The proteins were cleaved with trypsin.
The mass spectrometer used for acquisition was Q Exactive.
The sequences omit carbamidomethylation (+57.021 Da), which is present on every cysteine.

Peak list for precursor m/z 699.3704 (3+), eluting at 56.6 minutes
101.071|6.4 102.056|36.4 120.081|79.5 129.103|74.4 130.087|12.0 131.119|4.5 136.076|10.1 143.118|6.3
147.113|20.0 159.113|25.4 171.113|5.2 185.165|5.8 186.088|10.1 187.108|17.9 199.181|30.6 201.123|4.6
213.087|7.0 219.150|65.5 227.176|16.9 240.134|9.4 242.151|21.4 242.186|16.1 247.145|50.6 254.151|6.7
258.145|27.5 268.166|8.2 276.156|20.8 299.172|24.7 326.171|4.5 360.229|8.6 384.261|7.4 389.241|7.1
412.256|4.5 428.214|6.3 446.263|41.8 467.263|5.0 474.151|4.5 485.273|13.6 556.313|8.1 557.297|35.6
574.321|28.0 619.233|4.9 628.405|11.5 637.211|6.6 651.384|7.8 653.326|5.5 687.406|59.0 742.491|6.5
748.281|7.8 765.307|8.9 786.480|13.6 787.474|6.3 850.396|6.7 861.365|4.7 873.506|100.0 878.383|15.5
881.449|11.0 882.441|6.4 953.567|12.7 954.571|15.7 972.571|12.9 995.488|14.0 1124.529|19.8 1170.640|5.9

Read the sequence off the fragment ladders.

The precursor ion (m/z 699.3704, charge 3+) has a neutral mass of 2095.089 Da.

Stepping through the y ions from the C-terminus, beginning from water plus a proton (19.018):
y1 147.113: +128.095 = K
y2 276.156: +129.043 = E
y3 389.241: +113.085 = L/I
y4 446.263: +57.022 = G
y5 574.321: +128.058 = Q
y6 687.406: +113.085 = L/I
y7 786.480: +99.074 = V
y8 873.506: +87.026 = S
y9 972.571: +99.065 = V
Step from the last y ion to MH+: 1123.53 = unidentified residues

b-ion ladder, read starting at the N-terminus, from a single proton (1.007):
b2 247.145: +246.138 = tentatively F + V, order unknown
b3 360.229: +113.084 = L/I
b5 651.384: +291.155 = tentatively K + Y, order unknown
b7 881.449: +230.065 = tentatively D + D
b8 995.488: +114.039 = N
b9 1124.529: +129.041 = E

Reading, N- to C-terminus: [246.138 Da]L[291.155 Da][230.065 Da]NEVSVLQGLEK (unresolved stretches are given as masses). L stands for leucine or isoleucine, which have the same mass.

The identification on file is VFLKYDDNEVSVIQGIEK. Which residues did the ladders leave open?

- VF: calculated 246.137, observed 246.138
- KY: calculated 291.158, observed 291.155
- DD: calculated 230.054, observed 230.065
Whole peptide: calculated 2095.084 Da, measured 2095.089.

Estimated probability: 99%
Interpreted peaks:
- immonium Q, 101.071
- immonium E, 102.056
- immonium F, 120.081
- y1-H2O, 129.103
- y1-NH3, 130.087
- immonium Y, 136.076
- int GI-CO, 143.118
- y1, 147.113
- int VS-CO, 159.113
- int GI, 171.113
- int QG, 186.088
- int VS, 187.108
- a2, 219.150
- int IQ, 242.151
- int LK, 242.186
- b2, 247.145
- y2-H2O, 258.145
- y2, 276.156
- int IQG, 299.172
- b3, 360.229
- y3, 389.241
- int IQGI, 412.256
- int QGIE, 428.214
- y4, 446.263
- int DDNE, 474.151
- y5-H2O, 556.313
- y5-NH3, 557.297
- y5, 574.321
- b5, 651.384
- y6, 687.406
- y7, 786.480
- y8, 873.506
- b7, 881.449
- y9-H2O, 954.571
- y9, 972.571
- b8, 995.488
- b9, 1124.529